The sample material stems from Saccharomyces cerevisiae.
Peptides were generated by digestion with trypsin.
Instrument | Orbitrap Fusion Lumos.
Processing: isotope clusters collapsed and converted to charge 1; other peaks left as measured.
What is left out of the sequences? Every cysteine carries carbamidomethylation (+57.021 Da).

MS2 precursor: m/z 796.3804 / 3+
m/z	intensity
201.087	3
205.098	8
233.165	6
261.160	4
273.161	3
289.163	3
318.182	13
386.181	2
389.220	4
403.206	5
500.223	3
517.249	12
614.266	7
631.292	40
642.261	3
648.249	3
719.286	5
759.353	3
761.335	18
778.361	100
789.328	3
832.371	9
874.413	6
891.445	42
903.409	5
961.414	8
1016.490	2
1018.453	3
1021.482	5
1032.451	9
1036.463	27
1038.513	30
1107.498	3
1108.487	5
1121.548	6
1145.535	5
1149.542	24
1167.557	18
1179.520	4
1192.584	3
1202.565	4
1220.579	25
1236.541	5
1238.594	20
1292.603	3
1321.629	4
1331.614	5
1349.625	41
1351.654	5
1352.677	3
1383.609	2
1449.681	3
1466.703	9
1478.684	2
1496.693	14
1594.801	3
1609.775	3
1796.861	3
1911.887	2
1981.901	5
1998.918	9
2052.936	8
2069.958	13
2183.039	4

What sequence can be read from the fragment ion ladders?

With a charge of 3+, the precursor at m/z 796.3804 amounts to 2386.119 Da as a neutral molecule.

y ladder as read from the C-terminus, with water plus a proton (19.018) as the base:
y2 289.163: +270.145 = a gap, perhaps N + R
y3 403.206: +114.043 = N
y4 517.249: +114.043 = N
y5 631.292: +114.043 = N
y6 778.361: +147.069 = F
y7 891.445: +113.084 = L/I
y8 1038.513: +147.068 = F
y9 1167.557: +129.044 = E
y10 1238.594: +71.037 = A
y12 1466.703: +228.109 = a gap, perhaps D + L/I, or E + V, or M + P
y13 1594.801: +128.098 = K
y15 1796.861: +202.060 = a gap, perhaps A + M, or D + S
y16 1911.887: +115.026 = D
y17 1998.918: +87.031 = S
y18 2069.958: +71.040 = A
y19 2183.039: +113.081 = L/I
Mass difference, last y ion to MH+: 204.09 = a gap, perhaps F + G

b ladder, read from the N-terminal end, beginning with a proton (1.007):
b2 205.098: +204.091 = a gap, perhaps F + G
b3 318.182: +113.084 = L/I
b4 389.220: +71.038 = A
b? 1036.463: +647.243 = an open gap
b? 1149.542: +113.079 = L/I
b? 1220.579: +71.037 = A
b? 1349.625: +129.046 = E
b? 1496.693: +147.068 = F
b? 1609.775: +113.082 = L/I

b 1036.463 plus y 1466.703 differs from the neutral mass plus two protons by 115.03 = D

So far the sequence reads <gap 204.091>LASD<gap 202.060>KDLAEFLFNNN<gap 270.145>, with masses in place of the unread parts. L is written for L/I.

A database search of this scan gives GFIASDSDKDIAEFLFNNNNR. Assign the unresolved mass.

- GF: calculated 204.090, observed 204.091
- SD: calculated 202.059, observed 202.060
- NR: calculated 270.144, observed 270.145
Calculated mass 2386.119 Da; observed 2386.119 Da.

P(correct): 0.99
Peak identities: 289.163 [y2]; 403.206 [y3]; 517.249 [y4]; 631.292 [y5]; 778.361 [y6]; 891.445 [y7]; 1038.513 [y8]; 1167.557 [y9]; 1238.594 [y10]; 1466.703 [y12]; 1594.801 [y13]; 1796.861 [y15]; 1911.887 [y16]; 1998.918 [y17]; 2069.958 [y18]; 2183.039 [y19]; 205.098 [b2]; 318.182 [b3]; 389.220 [b4]; 1036.463 [b10]; 1149.542 [b11]; 1220.579 [b12]; 1349.625 [b13]; 1496.693 [b14]; 1609.775 [b15]; 386.181 [y3-NH3]; 500.223 [y4-NH3]; 614.266 [y5-NH3]; 761.335 [y6-NH3]; 874.413 [y7-NH3]; 1021.482 [y8-NH3]; 1449.681 [y12-NH3]; 1981.901 [y17-NH3]; 2052.936 [y18-NH3]; 1018.453 [b10-H2O]; 1202.565 [b12-H2O]; 1331.614 [b13-H2O]; 1478.684 [b14-H2O]; 1121.548 [a11]; 1192.584 [a12]; 1321.629 [a13]; 201.087 [AE internal]; 233.165 [FI-CO internal]; 261.160 [FI internal]